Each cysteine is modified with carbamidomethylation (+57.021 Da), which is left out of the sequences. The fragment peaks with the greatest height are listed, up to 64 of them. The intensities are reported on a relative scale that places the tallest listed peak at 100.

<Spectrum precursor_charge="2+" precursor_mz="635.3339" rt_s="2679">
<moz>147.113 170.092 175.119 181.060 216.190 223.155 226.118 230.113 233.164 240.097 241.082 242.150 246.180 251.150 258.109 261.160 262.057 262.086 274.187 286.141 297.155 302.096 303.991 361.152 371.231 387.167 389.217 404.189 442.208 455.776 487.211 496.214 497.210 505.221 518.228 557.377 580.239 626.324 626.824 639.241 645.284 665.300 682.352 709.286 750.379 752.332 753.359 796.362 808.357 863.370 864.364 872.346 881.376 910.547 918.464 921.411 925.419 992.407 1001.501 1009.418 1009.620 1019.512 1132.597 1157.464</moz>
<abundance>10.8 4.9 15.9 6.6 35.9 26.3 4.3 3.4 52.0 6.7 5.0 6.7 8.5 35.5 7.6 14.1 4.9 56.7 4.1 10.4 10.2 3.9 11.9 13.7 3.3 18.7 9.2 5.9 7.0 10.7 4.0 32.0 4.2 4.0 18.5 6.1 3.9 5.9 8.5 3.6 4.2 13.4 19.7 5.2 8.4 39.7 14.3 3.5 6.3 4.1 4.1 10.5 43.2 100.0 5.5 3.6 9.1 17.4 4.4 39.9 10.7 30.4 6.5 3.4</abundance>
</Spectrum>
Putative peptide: HLTSGNWEVVK, 99%
Modified residues: none
Monoisotopic mass: 1268.6513 Da
Precursor error: +1.5 ppm
Cleavages seen: 6 of 10
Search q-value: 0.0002
Protein: Dipeptidyl-peptidase 10 (DPP10, A0JNH8)
Residues: 443-453
Organism: Bos taurus
Neutral mass: 1268.653 Da
Stretches of unproven order: S4-E8
Interpreted peaks: y1+ = 147.113 | a2+ = 223.155 | y2+ = 246.180 | b2+ = 251.150 | precursor-H2O++ = 626.324 | precursor-NH3++ = 626.824 | y8+ = 918.464 | b8+ = 925.419 | y9-H2O+ = 1001.501 | y9+ = 1019.512 | y10+ = 1132.597
Probable co-eluting peptide: FLQESFNNDR [z=2] - y1+ = 175.119 | b2+ = 261.160 | b3+ = 389.217 | y3+ = 404.189 | y4+ = 518.228 | y5+ = 665.300 | y6+ = 752.332 | y7+ = 881.376

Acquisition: The biological source of the sample is Bos taurus. Experimental condition: material: hypothalamic arcuate nucleus. The proteins had been digested by trypsin. Spectra from Q Exactive HF, fragmentation method HCD.